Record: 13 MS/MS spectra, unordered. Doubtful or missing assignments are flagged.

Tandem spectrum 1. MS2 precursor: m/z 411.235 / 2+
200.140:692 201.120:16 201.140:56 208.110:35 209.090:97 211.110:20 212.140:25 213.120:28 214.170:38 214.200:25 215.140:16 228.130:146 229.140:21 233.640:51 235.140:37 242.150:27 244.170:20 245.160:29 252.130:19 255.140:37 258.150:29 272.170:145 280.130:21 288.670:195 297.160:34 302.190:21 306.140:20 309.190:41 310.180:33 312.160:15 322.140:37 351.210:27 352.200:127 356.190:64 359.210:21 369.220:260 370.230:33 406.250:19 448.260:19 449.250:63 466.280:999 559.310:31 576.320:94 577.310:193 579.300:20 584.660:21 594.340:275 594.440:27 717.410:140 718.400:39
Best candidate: NIQPPPR
Conf.: fairly high
Elemental formula: C36H60N12O10
Precursor neutral mass: 820.455 Da
Annotated peaks: 272.17 is y2 | 369.22 is y3 | 466.28 is y4 | 233.64 is y4^2+ | 594.34 is y5 | 228.13 is b2 | 356.19 is b3 | 255.14 is y2-NH3 | 351.21 is y3-H2O | 352.20 is y3-NH3 | 448.26 is y4-H2O | 449.25 is y4-NH3 | 577.31 is y5-NH3 | 211.11 is b2-NH3 | 200.14 is a2 | 242.15 is int. IQ

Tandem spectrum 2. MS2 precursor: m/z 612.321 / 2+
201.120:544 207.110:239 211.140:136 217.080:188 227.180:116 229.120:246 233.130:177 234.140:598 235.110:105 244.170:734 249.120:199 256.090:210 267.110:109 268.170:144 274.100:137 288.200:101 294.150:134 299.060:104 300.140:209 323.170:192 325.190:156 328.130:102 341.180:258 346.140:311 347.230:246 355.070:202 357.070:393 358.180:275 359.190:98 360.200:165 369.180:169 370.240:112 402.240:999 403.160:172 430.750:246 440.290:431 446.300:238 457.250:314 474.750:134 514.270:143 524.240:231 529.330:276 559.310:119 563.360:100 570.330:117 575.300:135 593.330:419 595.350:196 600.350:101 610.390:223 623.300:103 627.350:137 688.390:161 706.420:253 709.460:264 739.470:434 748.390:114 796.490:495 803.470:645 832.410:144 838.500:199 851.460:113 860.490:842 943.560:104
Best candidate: ESFGPIM[Oxidation]VISK
Conf.: high
Elemental formula: C55H90N12O17S
From protein: 10-formyltetrahydrofolate dehydrogenase (Aldh1l2, A0A8I5ZRH3)
Organism: Rattus norvegicus
Precursor neutral mass: 1222.627 Da
Annotated peaks: 347.23 is y3 | 446.30 is y4 | 593.33 is y5 | 706.42 is y6 | 803.47 is y7 | 402.24 is y7^2+ | 860.49 is y8 | 430.75 is y8^2+ | 217.08 is b2 | 739.47 is y7-CH4SO | 370.24 is y7-CH4SO^2+ | 796.49 is y8-CH4SO | 943.56 is y9-CH4SO | 346.14 is b3-H2O | 403.16 is b4-H2O | 358.18 is int. PIM[Oxidation] | 457.25 is int. PIM[Oxidation]V | 570.33 is int. PIM[Oxidation]VI

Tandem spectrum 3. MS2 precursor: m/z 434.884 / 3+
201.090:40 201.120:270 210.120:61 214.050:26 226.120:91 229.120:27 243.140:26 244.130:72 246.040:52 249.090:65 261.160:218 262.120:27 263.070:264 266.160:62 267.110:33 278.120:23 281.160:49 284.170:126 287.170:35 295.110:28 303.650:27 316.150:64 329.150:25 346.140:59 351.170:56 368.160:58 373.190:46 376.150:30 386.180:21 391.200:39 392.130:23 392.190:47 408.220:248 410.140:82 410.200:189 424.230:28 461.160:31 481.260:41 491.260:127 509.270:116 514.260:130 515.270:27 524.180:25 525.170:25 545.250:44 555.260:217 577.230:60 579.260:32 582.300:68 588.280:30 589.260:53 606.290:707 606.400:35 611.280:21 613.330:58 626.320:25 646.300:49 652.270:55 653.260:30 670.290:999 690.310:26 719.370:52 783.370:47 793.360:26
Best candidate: TM[Oxidation]VDNLVTEHK
Conf.: medium
Precursor neutral mass: 1301.630 Da
Annotated peaks: 284.17 is y2 | 514.26 is y4 | 613.33 is y5 | 249.09 is b2 | 577.23 is b5 | 690.31 is b6 | 266.16 is y2-H2O

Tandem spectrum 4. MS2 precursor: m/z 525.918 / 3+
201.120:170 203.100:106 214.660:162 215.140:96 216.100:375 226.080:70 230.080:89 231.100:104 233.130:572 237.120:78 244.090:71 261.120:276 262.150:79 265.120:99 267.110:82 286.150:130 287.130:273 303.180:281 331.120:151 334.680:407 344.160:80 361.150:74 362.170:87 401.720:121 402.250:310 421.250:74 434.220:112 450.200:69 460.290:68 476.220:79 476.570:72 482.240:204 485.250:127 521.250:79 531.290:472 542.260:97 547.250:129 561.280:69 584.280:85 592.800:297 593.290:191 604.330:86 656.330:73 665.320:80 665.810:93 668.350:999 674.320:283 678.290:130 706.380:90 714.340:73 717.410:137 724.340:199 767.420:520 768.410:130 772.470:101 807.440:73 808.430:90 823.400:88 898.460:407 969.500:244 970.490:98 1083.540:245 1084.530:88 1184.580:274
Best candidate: MPYTNAMVHEVQR
Conf.: high
Elemental formula: C67H106N20O20S2
From protein: Cytochrome P450 2C13, male-specific (Cyp2c13, P20814)
Organism: Rattus norvegicus
Precursor neutral mass: 1574.732 Da
Annotated peaks: 303.18 is y2 | 402.25 is y3 | 531.29 is y4 | 668.35 is y5 | 334.68 is y5^2+ | 767.42 is y6 | 898.46 is y7 | 969.50 is y8 | 485.25 is y8^2+ | 1083.54 is y9 | 1184.58 is y10 | 592.80 is y10^2+ | 674.32 is y11^2+ | 482.24 is y12^3+ | 678.29 is b6 | 286.15 is y2-NH3 | 584.28 is y10-NH3^2+ | 665.32 is y11-H2O^2+ | 665.81 is y11-NH3^2+ | 714.34 is y12-NH3^2+ | 216.10 is int. TN | 265.12 is int. YT | 267.11 is int. HE | 344.16 is int. PYT-H2O | 362.17 is int. PYT | 450.20 is int. YTNA | 547.25 is int. PYTNA

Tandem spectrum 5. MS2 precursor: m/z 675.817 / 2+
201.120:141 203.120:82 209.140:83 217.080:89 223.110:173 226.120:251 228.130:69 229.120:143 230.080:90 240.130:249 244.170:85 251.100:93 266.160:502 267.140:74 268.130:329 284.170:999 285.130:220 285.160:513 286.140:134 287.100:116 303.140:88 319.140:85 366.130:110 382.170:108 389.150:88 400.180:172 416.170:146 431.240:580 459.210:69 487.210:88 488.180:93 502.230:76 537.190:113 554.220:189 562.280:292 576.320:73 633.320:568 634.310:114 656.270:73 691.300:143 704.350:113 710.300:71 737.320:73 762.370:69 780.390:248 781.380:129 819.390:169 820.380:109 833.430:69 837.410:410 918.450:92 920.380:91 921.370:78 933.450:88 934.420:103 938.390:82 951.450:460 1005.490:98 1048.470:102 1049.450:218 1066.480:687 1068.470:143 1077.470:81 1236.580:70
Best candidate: NGLDNGFAMFHK
Conf.: high
Elemental formula: C60H87N17O17S
From protein: Peroxisomal acyl-coenzyme A oxidase 3 (Acox3, Q63448)
Organism: Rattus norvegicus
Precursor neutral mass: 1349.619 Da
Annotated peaks: 284.17 is y2 | 431.24 is y3 | 562.28 is y4 | 633.32 is y5 | 780.39 is y6 | 837.41 is y7 | 951.45 is y8 | 1066.48 is y9 | 1236.58 is y11 | 285.16 is b3 | 400.18 is b4 | 920.38 is b9 | 266.16 is y2-H2O | 820.38 is y7-NH3 | 934.42 is y8-NH3 | 1048.47 is y9-H2O | 267.14 is b3-H2O | 268.13 is b3-NH3 | 382.17 is b4-H2O | 554.22 is b6-NH3 | 1049.45 is b10-H2O | 229.12 is int. LD | 286.14 is int. GLD | 287.10 is int. DNG | 319.14 is int. NGF | 487.21 is int. AMFH

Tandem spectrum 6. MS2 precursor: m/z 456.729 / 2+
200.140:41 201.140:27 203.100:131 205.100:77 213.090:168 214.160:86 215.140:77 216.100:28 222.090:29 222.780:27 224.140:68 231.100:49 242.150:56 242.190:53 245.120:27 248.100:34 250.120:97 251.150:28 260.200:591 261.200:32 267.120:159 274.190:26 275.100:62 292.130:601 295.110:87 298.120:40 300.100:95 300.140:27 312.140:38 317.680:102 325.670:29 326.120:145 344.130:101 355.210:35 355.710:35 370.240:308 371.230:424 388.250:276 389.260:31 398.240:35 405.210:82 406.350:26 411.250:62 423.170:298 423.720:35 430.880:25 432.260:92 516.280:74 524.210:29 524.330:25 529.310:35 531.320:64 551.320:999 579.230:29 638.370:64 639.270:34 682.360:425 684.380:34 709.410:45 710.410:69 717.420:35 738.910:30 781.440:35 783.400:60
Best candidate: ETMYQIK
Conf.: high
Elemental formula: C40H65N9O13S
Precursor neutral mass: 911.443 Da
Annotated peaks: 260.20 is y2 | 388.25 is y3 | 551.32 is y4 | 682.36 is y5 | 783.40 is y6 | 231.10 is b2 | 371.23 is y3-NH3 | 213.09 is b2-H2O | 344.13 is b3-H2O | 203.10 is a2 | 242.15 is int. QI | 292.13 is int. YQ | 295.11 is int. MY | 423.17 is int. MYQ

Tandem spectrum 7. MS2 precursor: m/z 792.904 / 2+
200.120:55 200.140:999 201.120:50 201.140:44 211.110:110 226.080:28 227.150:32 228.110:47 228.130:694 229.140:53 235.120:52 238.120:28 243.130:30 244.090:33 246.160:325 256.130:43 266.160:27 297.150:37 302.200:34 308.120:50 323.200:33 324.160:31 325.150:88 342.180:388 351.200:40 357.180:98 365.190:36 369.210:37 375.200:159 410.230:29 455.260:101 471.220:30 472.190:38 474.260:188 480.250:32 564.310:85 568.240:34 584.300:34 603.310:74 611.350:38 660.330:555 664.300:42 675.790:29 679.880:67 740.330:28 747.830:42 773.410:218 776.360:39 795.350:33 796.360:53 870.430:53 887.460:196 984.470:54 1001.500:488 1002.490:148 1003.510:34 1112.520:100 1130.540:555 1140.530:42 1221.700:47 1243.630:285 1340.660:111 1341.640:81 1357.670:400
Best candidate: NINLENNLGEVEAR
Conf.: high
Elemental formula: C65H109N21O25
From protein: Keratin, type I cytoskeletal 18 (Krt18, Q5BJY9)
Organism: Rattus norvegicus
Precursor neutral mass: 1583.793 Da
Annotated peaks: 246.16 is y2 | 375.20 is y3 | 474.26 is y4 | 603.31 is y5 | 660.33 is y6 | 773.41 is y7 | 887.46 is y8 | 1001.50 is y9 | 1130.54 is y10 | 1243.63 is y11 | 1357.67 is y12 | 228.13 is b2 | 342.18 is b3 | 455.26 is b4 | 584.30 is b5 | 870.43 is y8-NH3 | 984.47 is y9-NH3 | 1112.52 is y10-H2O | 1340.66 is y12-NH3 | 211.11 is b2-NH3 | 325.15 is b3-NH3 | 795.35 is b7-NH3 | 200.14 is a2 | 471.22 is int. NLEN

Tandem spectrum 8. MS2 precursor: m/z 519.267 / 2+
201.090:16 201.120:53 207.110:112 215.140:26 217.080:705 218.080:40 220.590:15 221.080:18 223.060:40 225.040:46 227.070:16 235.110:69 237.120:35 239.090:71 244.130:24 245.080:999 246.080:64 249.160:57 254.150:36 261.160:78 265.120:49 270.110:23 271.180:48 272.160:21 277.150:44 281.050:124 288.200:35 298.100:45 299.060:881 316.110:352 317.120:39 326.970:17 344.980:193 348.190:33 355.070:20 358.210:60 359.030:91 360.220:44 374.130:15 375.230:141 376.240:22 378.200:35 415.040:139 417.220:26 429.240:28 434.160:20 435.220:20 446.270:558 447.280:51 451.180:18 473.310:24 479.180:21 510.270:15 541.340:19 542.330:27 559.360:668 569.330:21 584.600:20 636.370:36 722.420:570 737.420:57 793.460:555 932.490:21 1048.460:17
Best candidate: DEAYLASLR
Conf.: high
Elemental formula: C45H72N12O16
Precursor neutral mass: 1036.519 Da
Annotated peaks: 288.20 is y2 | 375.23 is y3 | 446.27 is y4 | 559.36 is y5 | 722.42 is y6 | 793.46 is y7 | 245.08 is b2 | 316.11 is b3 | 479.18 is b4 | 271.18 is y2-NH3 | 358.21 is y3-NH3 | 429.24 is y4-NH3 | 541.34 is y5-H2O | 542.33 is y5-NH3 | 227.07 is b2-H2O | 298.10 is b3-H2O | 217.08 is a2 | 451.18 is a4 | 510.27 is precursor-H2O^2+ | 235.11 is int. AY | 254.15 is int. LAS-H2O | 272.16 is int. LAS | 348.19 is int. AYL

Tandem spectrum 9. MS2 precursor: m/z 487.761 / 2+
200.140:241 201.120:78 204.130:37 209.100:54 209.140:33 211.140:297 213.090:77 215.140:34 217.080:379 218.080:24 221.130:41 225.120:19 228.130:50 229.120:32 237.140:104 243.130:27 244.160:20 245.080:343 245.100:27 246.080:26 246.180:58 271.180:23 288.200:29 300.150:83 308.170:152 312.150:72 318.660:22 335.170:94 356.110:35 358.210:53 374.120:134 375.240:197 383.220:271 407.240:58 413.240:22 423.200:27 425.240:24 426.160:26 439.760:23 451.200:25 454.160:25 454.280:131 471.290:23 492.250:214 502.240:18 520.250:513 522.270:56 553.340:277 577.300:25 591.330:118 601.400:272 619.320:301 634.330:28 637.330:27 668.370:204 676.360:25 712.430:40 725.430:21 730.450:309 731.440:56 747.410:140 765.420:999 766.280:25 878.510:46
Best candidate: DEEIISLR
Conf.: fairly high
Elemental formula: C41H71N11O16
From protein: Desmoplakin (Dsp, F1LMV6)
Organism: Rattus norvegicus
Precursor neutral mass: 973.507 Da
Annotated peaks: 288.20 is y2 | 375.24 is y3 | 601.40 is y5 | 730.45 is y6 | 245.08 is b2 | 374.12 is b3 | 271.18 is y2-NH3 | 358.21 is y3-NH3 | 471.29 is y4-NH3 | 712.43 is y6-H2O | 356.11 is b3-H2O | 217.08 is a2

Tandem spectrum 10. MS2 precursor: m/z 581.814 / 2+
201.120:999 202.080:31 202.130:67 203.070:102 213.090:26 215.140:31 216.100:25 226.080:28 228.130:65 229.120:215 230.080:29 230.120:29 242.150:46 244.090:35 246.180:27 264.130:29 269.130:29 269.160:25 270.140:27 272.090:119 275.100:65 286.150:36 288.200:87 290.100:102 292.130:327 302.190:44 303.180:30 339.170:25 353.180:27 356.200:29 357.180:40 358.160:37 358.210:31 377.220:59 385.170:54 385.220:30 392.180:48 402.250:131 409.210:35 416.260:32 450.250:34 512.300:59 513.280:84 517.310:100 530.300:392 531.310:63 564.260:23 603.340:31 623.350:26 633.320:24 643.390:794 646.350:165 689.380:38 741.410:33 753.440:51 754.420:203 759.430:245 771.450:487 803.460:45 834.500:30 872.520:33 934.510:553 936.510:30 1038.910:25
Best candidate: DIYQLQNLR
Conf.: high
Elemental formula: C51H83N15O16
Precursor neutral mass: 1161.613 Da
Annotated peaks: 288.20 is y2 | 402.25 is y3 | 530.30 is y4 | 643.39 is y5 | 771.45 is y6 | 934.51 is y7 | 229.12 is b2 | 392.18 is b3 | 633.32 is b5 | 385.22 is y3-NH3 | 513.28 is y4-NH3 | 754.42 is y6-NH3 | 201.12 is a2 | 242.15 is int. QL | 292.13 is int. YQ

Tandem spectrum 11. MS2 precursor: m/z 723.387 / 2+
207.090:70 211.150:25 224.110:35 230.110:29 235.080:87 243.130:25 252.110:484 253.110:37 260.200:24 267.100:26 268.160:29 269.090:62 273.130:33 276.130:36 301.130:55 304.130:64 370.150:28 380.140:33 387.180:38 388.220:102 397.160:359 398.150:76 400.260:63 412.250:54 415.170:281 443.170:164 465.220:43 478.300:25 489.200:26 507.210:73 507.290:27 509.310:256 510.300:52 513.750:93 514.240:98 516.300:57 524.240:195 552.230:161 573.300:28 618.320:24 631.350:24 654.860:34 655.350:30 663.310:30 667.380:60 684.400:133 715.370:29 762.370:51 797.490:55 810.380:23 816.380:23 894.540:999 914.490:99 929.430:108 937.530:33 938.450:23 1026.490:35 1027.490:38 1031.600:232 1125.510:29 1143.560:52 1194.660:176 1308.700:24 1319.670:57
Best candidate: HNYHPLPVALER
Conf.: high
Elemental formula: C66H100N20O17
From protein: Ornithine aminotransferase, mitochondrial (Oat, P04182)
Organism: Rattus norvegicus
Precursor neutral mass: 1444.759 Da
Annotated peaks: 684.40 is y6 | 797.49 is y7 | 894.54 is y8 | 1031.60 is y9 | 516.30 is y9^2+ | 1194.66 is y10 | 1308.70 is y11 | 654.86 is y11^2+ | 252.11 is b2 | 415.17 is b3 | 552.23 is b4 | 762.37 is b6 | 667.38 is y6-NH3 | 507.29 is y9-H2O^2+ | 235.08 is b2-NH3 | 397.16 is b3-H2O | 398.15 is b3-NH3 | 224.11 is a2 | 387.18 is a3 | 301.13 is int. YH | 478.30 is int. PLPVA

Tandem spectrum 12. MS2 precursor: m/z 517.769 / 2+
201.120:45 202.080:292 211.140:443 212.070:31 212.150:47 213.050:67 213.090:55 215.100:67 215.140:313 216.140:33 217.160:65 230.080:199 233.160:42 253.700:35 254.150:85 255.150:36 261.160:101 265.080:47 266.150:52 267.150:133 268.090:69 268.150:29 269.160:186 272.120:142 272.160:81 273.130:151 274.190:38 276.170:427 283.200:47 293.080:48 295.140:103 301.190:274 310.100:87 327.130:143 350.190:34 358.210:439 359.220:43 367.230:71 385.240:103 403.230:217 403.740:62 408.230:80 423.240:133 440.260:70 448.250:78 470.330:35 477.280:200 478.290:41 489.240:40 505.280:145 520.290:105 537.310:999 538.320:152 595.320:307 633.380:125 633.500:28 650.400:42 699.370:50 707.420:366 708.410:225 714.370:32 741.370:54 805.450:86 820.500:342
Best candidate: NDPLFFKPG
Conf.: high
Elemental formula: C50H71N11O13
From protein: Serine beta-lactamase-like protein LACTB, mitochondrial (Lactb, D3ZFJ6)
Organism: Rattus norvegicus
Precursor neutral mass: 1033.523 Da
Annotated peaks: 301.19 is y3 | 448.25 is y4 | 595.32 is y5 | 708.41 is y6 | 805.45 is y7 | 403.23 is y7^2+ | 230.08 is b2 | 327.13 is b3 | 212.07 is b2-H2O | 213.05 is b2-NH3 | 310.10 is b3-NH3 | 202.08 is a2 | 358.21 is int. PLF | 408.23 is int. LFF | 423.24 is int. FFK | 505.28 is int. PLFF | 520.29 is int. FFKP

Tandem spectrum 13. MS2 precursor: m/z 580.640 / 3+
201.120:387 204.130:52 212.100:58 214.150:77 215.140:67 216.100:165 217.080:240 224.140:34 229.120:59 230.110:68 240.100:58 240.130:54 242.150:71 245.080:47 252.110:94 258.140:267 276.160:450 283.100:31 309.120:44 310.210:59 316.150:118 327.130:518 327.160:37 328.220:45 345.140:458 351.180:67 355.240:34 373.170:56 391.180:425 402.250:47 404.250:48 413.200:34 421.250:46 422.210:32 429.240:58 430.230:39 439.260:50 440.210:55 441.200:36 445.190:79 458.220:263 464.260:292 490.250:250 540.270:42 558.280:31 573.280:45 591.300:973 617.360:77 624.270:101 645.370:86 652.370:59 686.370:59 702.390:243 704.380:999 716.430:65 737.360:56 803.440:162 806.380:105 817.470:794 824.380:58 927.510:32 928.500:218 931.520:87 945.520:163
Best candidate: NHVASDISLTGGSVVQR
Conf.: fairly high
Elemental formula: C72H122N24O26
Precursor neutral mass: 1738.898 Da
Annotated peaks: 402.25 is y3 | 645.37 is y6 | 702.39 is y7 | 803.44 is y8 | 252.11 is b2 | 351.18 is b3 | 422.21 is b4 | 624.27 is b6 | 737.36 is b7 | 824.38 is b8 | 686.37 is y14-H2O^2+ | 806.38 is b8-H2O

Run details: Sample from Rattus norvegicus. Protein cleavage by trypsin. Spectrometer: Q Exactive HF-X.